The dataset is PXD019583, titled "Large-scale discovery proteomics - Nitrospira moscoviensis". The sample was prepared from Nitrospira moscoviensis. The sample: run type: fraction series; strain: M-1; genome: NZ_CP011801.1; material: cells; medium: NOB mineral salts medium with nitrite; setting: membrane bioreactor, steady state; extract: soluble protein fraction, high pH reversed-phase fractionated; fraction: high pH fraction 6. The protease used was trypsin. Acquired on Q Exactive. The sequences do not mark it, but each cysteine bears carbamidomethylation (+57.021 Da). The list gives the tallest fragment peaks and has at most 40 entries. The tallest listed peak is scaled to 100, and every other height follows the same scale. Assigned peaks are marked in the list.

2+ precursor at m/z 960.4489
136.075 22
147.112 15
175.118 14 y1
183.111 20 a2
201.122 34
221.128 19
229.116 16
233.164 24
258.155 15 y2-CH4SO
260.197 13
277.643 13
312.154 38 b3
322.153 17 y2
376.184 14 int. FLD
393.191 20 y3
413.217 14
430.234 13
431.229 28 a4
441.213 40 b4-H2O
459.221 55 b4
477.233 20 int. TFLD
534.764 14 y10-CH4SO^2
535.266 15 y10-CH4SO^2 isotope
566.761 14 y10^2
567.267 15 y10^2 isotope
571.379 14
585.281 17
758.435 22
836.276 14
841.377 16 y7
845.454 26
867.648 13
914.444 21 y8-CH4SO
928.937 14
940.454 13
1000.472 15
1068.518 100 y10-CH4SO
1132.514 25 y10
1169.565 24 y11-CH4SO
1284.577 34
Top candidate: [Gln->pyro-Glu]-QVTFLDTPGHEAFTAM[Oxidation]R
Est. probability: 90%
Theoretical neutral mass: 1918.8883 Da
Intensity explained: 59%
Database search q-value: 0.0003
Protein match: Translation initiation factor IF-2 (infB, A0A0K2GJQ7)
Species: Nitrospira moscoviensis
Precursor neutral mass: 1918.883 Da
Order not shown by the fragments: Q1-T3, L5-T7, P8-H10, E11-T14